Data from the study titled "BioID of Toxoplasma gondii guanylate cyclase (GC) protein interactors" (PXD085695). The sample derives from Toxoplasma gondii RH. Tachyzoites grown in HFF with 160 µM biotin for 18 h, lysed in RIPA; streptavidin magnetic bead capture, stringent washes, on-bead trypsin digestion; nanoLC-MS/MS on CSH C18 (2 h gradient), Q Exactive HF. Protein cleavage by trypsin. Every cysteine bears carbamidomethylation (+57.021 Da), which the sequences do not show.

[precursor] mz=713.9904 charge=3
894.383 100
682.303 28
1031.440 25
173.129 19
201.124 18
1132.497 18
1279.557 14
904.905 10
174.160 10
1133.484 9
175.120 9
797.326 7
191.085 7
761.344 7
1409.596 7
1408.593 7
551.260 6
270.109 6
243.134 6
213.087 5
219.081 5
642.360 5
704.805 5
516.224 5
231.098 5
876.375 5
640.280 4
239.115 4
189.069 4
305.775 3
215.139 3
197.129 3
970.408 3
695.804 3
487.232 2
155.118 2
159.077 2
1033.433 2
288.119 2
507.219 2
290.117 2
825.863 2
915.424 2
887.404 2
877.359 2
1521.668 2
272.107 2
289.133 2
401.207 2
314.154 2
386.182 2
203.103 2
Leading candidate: LSMGTELEFTHPDMSSAMR
Probability correct: 99%
Other contenders: nothing close
Mass error: +2.7 ppm; Share of listed intensity explained: 89%; Cleavages seen: 14 of 18; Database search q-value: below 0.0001; Species: Toxoplasma gondii; Neutral mass: 2138.949 Da
Assignments: {"159.077": "GT internal", "173.129": "a2+", "175.120": "y1+", "189.069": "MG internal", "191.085": "SM-CO internal", "201.124": "b2+", "203.103": "TE-CO internal", "213.087": "PD internal", "215.139": "EL-CO internal", "219.081": "SM internal", "231.098": "TE internal", "239.115": "TH internal", "243.134": "EL internal", "270.109": "GTE-H2O internal", "272.107": "MGT-H2O internal", "288.119": "GTE internal", "289.133": "y2-NH3+", "290.117": "MGT internal", "314.154": "b3-H2O+", "386.182": "FTH internal", "507.219": "y9-H2O++", "516.224": "y9++", "551.260": "y5+", "640.280": "y11++", "682.303": "y6+", "695.804": "y12-H2O++", "704.805": "y12++", "761.344": "y13++", "797.326": "y7+", "825.863": "y14++", "876.375": "y15++", "877.359": "y8-NH3+", "894.383": "y8+", "904.905": "y16++", "970.408": "y17++", "1031.440": "y9+", "1132.497": "y10+", "1279.557": "y11+", "1408.593": "y12+", "1409.596": "y12+ iso1", "1521.668": "y13+"}